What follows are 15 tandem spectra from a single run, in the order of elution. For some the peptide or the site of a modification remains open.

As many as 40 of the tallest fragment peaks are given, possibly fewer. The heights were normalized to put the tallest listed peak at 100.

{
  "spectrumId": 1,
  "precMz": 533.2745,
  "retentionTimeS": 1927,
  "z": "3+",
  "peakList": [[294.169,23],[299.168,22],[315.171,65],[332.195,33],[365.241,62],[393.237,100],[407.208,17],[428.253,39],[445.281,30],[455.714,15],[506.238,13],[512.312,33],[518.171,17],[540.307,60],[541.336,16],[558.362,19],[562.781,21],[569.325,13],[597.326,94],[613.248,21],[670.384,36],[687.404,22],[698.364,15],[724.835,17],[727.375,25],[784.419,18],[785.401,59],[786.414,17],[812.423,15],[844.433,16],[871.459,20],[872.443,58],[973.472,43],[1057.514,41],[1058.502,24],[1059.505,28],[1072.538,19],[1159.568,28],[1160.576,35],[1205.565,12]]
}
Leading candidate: no confident match

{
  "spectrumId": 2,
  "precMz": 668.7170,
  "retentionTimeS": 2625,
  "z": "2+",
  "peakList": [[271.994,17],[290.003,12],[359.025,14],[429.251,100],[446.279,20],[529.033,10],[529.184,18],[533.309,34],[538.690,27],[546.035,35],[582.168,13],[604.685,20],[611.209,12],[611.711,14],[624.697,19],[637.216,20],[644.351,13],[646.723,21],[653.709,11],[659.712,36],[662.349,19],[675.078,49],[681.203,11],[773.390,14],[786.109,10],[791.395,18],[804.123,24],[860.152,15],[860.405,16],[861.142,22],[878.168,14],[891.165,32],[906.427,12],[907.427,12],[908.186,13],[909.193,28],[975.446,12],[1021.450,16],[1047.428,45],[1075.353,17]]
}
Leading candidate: DM(ox)DDEESWIK plus an iron(III) ion in place of three protons (+52.911 Da), site not determined 90%
Annotated peaks:
429.251 y3-NH3
446.279 y3
533.309 y4
546.035 b4
644.351 y5-H2O
659.712 parent-H2O^2
662.349 y5
675.078 b5
773.390 y6-H2O
786.109 b6-H2O
791.395 y6
804.123 b6
891.165 b7
906.427 y7
907.427 y7 13C
1021.450 y8

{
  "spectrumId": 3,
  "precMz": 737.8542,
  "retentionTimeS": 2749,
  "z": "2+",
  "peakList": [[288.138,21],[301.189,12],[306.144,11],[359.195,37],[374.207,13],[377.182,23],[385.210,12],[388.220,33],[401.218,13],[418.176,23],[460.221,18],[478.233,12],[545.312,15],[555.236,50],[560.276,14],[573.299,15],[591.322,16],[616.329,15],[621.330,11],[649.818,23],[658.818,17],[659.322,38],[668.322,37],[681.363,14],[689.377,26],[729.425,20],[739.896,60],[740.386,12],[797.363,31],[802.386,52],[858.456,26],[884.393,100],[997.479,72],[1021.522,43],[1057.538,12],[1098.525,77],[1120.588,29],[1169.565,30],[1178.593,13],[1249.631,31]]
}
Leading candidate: GTFATLSELHC(pam)D(-h2o)K 90%
Annotated peaks:
288.138 b3-H2O
306.144 b3
377.182 b4
418.176 y3
460.221 b5-H2O
478.233 b5
555.236 y4
573.299 b6-H2O
591.322 b6
649.818 y11-H2O^2
658.818 y11^2
668.322 y5
797.363 y6
884.393 y7
997.479 y8
1057.538 b10
1098.525 y9
1169.565 y10

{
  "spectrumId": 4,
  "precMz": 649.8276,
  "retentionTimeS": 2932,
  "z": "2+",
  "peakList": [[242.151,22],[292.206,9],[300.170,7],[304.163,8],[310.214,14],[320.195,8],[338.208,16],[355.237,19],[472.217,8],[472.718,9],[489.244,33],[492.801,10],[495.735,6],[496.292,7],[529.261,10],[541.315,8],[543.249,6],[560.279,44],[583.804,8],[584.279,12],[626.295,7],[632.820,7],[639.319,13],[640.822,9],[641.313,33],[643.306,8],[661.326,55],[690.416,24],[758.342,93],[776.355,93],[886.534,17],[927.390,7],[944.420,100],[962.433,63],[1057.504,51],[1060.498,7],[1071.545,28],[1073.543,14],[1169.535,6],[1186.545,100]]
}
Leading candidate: LQIWD(-h2o)TAGQER 65%; or LQLWD(-h2o)TAGQER 10%; or LQIWDT(-h2o)AGQER 5%
Annotated peaks, taking the likeliest candidate:
242.151 b2
300.170 int IW
304.163 y2
338.208 b3-NH3
355.237 b3
472.217 y4-NH3
472.718 y8^2
489.244 y4
529.261 y9^2
541.315 b4
543.249 y5-NH3
560.279 y5
584.279 y10-H2O^2
640.822 parent-H2O^2
641.313 parent-NH3^2
643.306 y6-H2O
661.326 y6
758.342 y7
927.390 y8-NH3
944.420 y8
1057.504 y9

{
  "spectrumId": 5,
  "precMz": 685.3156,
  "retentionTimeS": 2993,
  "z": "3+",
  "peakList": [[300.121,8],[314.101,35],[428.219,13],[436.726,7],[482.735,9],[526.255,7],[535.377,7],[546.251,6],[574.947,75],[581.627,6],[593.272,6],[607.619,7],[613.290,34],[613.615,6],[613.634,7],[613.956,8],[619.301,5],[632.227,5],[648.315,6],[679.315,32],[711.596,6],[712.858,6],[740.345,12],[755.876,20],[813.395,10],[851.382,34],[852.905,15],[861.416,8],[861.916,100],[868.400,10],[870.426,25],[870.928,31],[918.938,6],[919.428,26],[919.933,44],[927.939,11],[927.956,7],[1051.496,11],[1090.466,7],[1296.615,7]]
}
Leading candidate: unknown

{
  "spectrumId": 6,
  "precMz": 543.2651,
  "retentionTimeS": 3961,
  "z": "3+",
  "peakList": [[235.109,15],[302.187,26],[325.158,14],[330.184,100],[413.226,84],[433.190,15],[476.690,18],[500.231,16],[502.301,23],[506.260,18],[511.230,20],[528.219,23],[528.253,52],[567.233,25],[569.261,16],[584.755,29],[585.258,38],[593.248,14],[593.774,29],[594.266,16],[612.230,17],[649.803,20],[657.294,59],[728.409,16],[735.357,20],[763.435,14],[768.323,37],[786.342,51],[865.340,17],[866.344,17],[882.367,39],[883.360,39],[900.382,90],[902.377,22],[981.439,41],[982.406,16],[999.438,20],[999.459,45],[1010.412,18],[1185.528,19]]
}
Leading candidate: S(-h2o)FLIWVNEEDHTR 65%
Annotated peaks:
302.187 a3
330.184 b3
413.226 y3
500.231 y8^2
511.230 y4-NH3
528.253 y4
584.755 y9-NH3^2
585.258 y9-NH3^2 13C
649.803 y10^2
657.294 y5
728.409 b6
768.323 y6-H2O
786.342 y6
882.367 y7-H2O
883.360 y7-NH3
900.382 y7
981.439 y8-H2O
982.406 y8-NH3
999.459 y8
1185.528 y9

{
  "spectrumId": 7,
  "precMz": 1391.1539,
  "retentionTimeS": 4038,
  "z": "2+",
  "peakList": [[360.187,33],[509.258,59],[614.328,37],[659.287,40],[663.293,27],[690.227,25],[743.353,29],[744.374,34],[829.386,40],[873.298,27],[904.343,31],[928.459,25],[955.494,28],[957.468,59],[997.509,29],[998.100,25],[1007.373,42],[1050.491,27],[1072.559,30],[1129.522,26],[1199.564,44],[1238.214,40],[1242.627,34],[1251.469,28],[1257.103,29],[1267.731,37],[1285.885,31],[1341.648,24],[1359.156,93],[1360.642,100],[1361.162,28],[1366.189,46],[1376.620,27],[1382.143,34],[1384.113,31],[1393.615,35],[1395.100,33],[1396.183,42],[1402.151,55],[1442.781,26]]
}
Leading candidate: unassigned

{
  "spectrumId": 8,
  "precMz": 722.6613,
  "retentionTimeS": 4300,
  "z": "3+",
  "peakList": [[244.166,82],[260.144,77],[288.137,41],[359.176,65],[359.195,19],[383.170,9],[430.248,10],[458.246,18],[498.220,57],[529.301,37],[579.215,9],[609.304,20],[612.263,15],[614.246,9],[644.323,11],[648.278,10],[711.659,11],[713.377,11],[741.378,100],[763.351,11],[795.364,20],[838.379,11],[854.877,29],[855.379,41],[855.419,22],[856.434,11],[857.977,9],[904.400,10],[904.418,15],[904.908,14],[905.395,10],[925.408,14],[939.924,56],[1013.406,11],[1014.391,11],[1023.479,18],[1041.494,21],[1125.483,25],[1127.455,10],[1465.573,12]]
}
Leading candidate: C(pam)IAVGESDGSIWNPDGIDPK, carrying a sodium ion in place of a proton (+21.982 Da) at an undetermined site 90%
Annotated peaks:
244.166 y2
260.144 a2
288.137 b2
359.176 b3
359.195 y3
430.248 a4
458.246 b4
498.220 int PDGID
529.301 y5
644.323 y6
741.378 y7
838.379 y8-NH3
854.877 y16^2
855.379 y16^2 13C
855.419 y8
904.400 y17^2
904.908 y17^2 13C
939.924 y18^2
1023.479 y9-H2O
1041.494 y9
1125.483 b11

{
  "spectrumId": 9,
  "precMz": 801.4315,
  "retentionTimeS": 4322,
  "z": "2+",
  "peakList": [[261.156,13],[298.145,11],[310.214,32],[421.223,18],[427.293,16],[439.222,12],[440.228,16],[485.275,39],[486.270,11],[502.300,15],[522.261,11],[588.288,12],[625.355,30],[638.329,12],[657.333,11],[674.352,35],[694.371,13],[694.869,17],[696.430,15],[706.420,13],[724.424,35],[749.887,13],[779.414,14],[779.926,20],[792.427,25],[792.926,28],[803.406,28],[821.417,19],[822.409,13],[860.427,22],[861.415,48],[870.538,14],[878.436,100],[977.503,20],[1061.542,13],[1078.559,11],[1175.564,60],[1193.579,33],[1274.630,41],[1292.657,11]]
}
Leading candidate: LTIVD(-h2o)TVGFGDQINK 85%
Annotated peaks:
261.156 y2
310.214 b3-H2O
427.293 b4
485.275 y4-NH3
502.300 y4
588.288 y11^2
625.355 b6
657.333 y6-NH3
674.352 y6
694.371 y13^2
694.869 y13^2 13C
696.430 a7
706.420 b7-H2O
724.424 b7
792.427 parent-H2O^2
792.926 parent-NH3^2
803.406 y7-H2O
821.417 y7
860.427 y8-H2O
861.415 y8-NH3
878.436 y8
977.503 y9
1061.542 y10-NH3
1078.559 y10
1175.564 y11
1274.630 y12

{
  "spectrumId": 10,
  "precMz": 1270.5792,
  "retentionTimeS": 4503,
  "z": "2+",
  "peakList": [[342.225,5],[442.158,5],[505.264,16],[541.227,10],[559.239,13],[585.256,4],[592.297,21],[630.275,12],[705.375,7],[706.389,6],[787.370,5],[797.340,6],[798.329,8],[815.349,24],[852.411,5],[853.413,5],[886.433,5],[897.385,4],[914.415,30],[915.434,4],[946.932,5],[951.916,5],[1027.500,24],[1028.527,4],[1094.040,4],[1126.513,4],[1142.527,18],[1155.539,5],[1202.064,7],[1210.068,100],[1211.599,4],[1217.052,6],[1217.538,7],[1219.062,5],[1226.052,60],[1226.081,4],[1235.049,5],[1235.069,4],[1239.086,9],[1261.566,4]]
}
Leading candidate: AEGSDVANAVLDGADC(pam)IM(diox)LSGETAK 40%
Annotated peaks:
442.158 b5-H2O
505.264 y5
541.227 b6-H2O
559.239 b6
592.297 y6
630.275 b7
705.375 y7
797.340 b9-H2O
798.329 b9-NH3
815.349 b9
886.433 a10
897.385 b10-NH3
914.415 b10
946.932 y18-H2O^2
1027.500 b11
1142.527 b12
1155.539 y10
1226.052 y24-H2O^2
1235.069 y24^2
1261.566 parent-H2O^2

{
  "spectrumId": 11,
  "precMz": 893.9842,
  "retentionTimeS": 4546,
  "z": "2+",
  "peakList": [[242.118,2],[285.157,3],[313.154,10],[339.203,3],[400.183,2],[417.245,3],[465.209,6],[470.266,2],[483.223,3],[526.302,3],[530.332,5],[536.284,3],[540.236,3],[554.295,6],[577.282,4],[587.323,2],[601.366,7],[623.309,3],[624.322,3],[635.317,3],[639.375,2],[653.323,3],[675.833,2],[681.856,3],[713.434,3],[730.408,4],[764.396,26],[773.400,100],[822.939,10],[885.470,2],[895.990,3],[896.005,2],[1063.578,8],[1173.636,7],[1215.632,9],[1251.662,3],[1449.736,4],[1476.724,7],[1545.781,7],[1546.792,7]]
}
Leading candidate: AAVPSGAST(-h2o)GIYEALELR 45%; or AAVPSGAS(-h2o)TGIYEALELR 35%; or AAVPS(-h2o)GASTGIYEALELR 10%
These differ only in where the modification sits.
Annotated peaks, taking the likeliest candidate:
339.203 b4
400.183 int PSGAS
417.245 y3
483.223 int PSGAST(-h2o)
526.302 a7
530.332 y4
536.284 b7-H2O
554.295 b7
601.366 y5
623.309 b8-H2O
730.408 y6
764.396 y15-H2O^2
773.400 y15^2
822.939 y16^2
885.470 parent-NH3^2
1063.578 y9
1215.632 y11-H2O
1545.781 y15
1546.792 y15 13C

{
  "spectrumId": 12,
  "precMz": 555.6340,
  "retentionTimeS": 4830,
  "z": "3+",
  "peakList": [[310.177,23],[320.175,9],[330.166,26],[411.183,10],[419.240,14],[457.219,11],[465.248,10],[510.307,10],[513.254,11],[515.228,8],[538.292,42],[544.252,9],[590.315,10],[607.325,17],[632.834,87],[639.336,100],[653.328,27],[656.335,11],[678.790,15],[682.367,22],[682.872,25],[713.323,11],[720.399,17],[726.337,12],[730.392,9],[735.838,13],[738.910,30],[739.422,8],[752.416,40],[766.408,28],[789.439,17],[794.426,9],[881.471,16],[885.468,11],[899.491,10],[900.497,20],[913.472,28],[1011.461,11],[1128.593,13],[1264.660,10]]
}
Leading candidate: STLVHS(fo)LFLTDLYK 85%
Annotated peaks:
310.177 y2
320.175 y5^2
330.166 int LTD
465.248 int LVHS(fo)
632.834 y10^2
639.336 y5
653.328 b6
682.367 y11^2
682.872 y11^2 13C
730.392 y12-NH3^2
738.910 y12^2
752.416 y6
766.408 b7
789.439 y13^2
881.471 y7-H2O
899.491 y7
913.472 b8
1264.660 y10

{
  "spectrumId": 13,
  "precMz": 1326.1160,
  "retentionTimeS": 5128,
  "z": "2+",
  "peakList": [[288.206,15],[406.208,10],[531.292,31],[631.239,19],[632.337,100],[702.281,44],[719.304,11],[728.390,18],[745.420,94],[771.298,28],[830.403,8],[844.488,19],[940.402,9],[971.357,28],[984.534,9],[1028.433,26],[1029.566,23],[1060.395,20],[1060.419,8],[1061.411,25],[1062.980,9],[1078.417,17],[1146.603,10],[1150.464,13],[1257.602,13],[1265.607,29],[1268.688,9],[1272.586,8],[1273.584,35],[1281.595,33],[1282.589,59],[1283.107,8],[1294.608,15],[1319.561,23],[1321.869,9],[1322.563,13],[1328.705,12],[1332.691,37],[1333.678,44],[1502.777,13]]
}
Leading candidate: (fo)-LNEDM(ox)AC(pam)SVAGITSDANVLTNELR 20%; or LNEDM(ox)AC(pam)S(fo)VAGITSDANVLTNELR 10%
These differ only in where the modification sits.
Annotated peaks, taking the likeliest candidate:
288.206 y2
531.292 y4
632.337 y5
728.390 y6-NH3
745.420 y6
844.488 y7
1029.566 y9
1060.419 b9-H2O
1078.417 b9
1319.561 b12
1332.691 y12
1502.777 y14

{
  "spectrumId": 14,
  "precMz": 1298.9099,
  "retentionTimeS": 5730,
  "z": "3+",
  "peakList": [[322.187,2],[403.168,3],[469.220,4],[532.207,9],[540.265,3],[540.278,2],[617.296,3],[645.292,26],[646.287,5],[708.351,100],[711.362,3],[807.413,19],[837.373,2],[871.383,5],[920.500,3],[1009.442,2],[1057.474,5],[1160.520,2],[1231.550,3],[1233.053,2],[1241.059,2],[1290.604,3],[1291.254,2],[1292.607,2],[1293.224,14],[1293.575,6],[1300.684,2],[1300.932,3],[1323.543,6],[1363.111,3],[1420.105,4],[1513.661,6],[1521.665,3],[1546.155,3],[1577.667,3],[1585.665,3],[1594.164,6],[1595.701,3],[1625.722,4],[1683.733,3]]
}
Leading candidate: C(pam)VEELPEWNFDGSSTLQSEGSNSD(me)MYLVPAAMFR 20%; or C(pam)VEELPEWNFDGSSTLQSE(me)GSNSDMYLVPAAMFR 15%; or C(pam)VEELPEWNFD(me)GSSTLQSEGSNSDMYLVPAAMFR 5%
These differ only in where the modification sits.
Annotated peaks, taking the likeliest candidate:
322.187 y2
403.168 b3
532.207 b4
617.296 a5
645.292 b5
871.383 b7
1057.474 b8
1231.550 y23^2
1293.224 parent-NH3^3
1577.667 b13
1625.722 y29^2

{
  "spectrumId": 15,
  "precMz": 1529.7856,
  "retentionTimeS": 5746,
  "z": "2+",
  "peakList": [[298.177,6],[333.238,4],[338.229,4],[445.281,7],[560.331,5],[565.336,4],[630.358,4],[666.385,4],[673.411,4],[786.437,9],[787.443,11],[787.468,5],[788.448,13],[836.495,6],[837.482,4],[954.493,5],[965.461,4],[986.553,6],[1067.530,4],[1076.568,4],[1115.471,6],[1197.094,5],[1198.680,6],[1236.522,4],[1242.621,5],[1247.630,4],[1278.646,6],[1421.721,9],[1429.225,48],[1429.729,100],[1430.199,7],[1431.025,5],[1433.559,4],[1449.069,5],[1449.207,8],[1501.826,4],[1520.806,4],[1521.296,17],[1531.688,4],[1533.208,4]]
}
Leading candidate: TVPPAVTGITFLSGGQ(deam)SEEEASINLNAINK 10%; or TVPPAVTGITFLSGGQSEEEASINLN(deam)AINK 10%; or TVPPAVTGITFLSGGQSEEEASIN(deam)LNAINK 5%
These differ only in where the modification sits.
Annotated peaks, taking the likeliest candidate:
298.177 b3
445.281 y4
565.336 b6
666.385 b7
786.437 y7
836.495 b9
986.553 y9
1197.094 y23^2
1247.630 y24^2
1429.729 y28^2
1520.806 parent-H2O^2
1521.296 parent-NH3^2

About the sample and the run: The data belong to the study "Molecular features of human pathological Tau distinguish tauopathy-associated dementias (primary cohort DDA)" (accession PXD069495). The sample was sourced from Homo sapiens. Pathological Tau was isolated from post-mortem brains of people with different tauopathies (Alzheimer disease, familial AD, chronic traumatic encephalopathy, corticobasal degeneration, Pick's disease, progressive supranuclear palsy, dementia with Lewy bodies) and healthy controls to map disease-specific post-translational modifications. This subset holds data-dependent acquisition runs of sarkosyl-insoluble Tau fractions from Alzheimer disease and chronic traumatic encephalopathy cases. Sample details: material: cerebral cortex; clinical group: chronic traumatic encephalopathy; extract: sarkosyl-insoluble fraction. The digest was prepared with trypsin. MS/MS acquired on timsTOF Pro.